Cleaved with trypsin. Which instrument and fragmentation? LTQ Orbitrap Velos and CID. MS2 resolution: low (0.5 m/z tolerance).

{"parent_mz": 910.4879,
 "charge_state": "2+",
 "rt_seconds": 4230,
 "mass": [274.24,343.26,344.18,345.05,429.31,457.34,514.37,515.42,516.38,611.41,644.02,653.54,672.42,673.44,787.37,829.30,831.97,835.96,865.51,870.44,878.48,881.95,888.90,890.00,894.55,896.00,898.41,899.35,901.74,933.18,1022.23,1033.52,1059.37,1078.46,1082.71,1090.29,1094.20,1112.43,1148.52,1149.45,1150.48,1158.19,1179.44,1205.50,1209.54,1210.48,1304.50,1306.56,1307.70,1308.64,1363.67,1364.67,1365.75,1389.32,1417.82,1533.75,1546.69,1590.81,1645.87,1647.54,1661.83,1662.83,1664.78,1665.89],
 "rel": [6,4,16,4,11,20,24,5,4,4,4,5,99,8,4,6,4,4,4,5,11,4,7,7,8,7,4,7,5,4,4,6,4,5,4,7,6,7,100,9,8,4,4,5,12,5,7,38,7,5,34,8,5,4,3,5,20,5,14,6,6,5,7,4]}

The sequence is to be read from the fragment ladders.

A neutral mass of 1818.961 Da follows from the precursor at m/z 910.4879 with charge 2+.

Here is the y series, read from the C-terminus and starting from water plus a proton (19.018):
y2 274.24: +255.22 = maybe R + V; order not shown
y(n) 672.42: +398.18 = a gap (residues unknown)
y(n) 1112.43: +440.01 = a gap (residues unknown)
y(n) 1209.54: +97.11 = P
y(n) 1306.56: +97.02 = P
y(n) 1363.67: +57.11 = G
y(n) 1533.75: +170.08 = maybe A + V, or G + L/I; order not shown
From the last y ion to the whole peptide (MH+): 286.22 = G with the terminal +229.16

b ions: N-terminus first, starting mass one proton (1.007):
b(n) 344.18: +343.17 = tentatively N, or G + G, after taking off the terminal +229.16
b(n) 457.34: +113.16 = L/I
b(n) 514.37: +57.03 = G
b(n) 611.41: +97.04 = P
b(n) 1033.52: +422.11 = a gap (residues unknown)
b(n) 1148.52: +115.00 = D
b(n) 1205.50: +56.98 = G
b(n) 1304.50: +99.00 = V
b(n) 1417.82: +113.32 = L/I
b(n) 1546.69: +128.87 = E
b(n) 1645.87: +99.18 = V
Step from the last b ion to MH+ less water: 156.09 = R

Between the cleavages of b 344.18 and y 1533.75, by the precursor mass: 56.95 = G
Between the cleavages of b 1033.52 and y 1112.43, by the precursor mass: 324.97 = maybe C(+125.05) + P; order not shown

So far the sequence reads (tmt)-GGLGPP[gap 324.97]DGVLEVR, with masses in place of the unread parts. L is written for L/I.

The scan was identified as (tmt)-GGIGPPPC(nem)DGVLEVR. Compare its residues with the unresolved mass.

PC(nem) weighs 325.110, for the gap of 324.97.
Whole peptide: calculated 1818.950 Da, measured 1818.961.

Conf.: 0.99
Interpreted peaks:
| m/z | ion |
|---|---|
| 274.24 | y2 |
| 344.18 | b2 |
| 429.31 | a3 |
| 457.34 | b3 |
| 514.37 | b4 |
| 515.42 | b4 13C |
| 611.41 | b5 |
| 672.42 | y6 |
| 673.44 | y6 13C |
| 1033.52 | b8 |
| 1112.43 | y9 |
| 1148.52 | b9 |
| 1149.45 | b9 13C |
| 1205.50 | b10 |
| 1209.54 | y10 |
| 1210.48 | y10 13C |
| 1304.50 | b11 |
| 1306.56 | y11 |
| 1307.70 | y11 13C |
| 1363.67 | y12 |
| 1364.67 | y12 13C |
| 1417.82 | b12 |
| 1533.75 | y14 |
| 1546.69 | b13 |
| 1645.87 | b14 |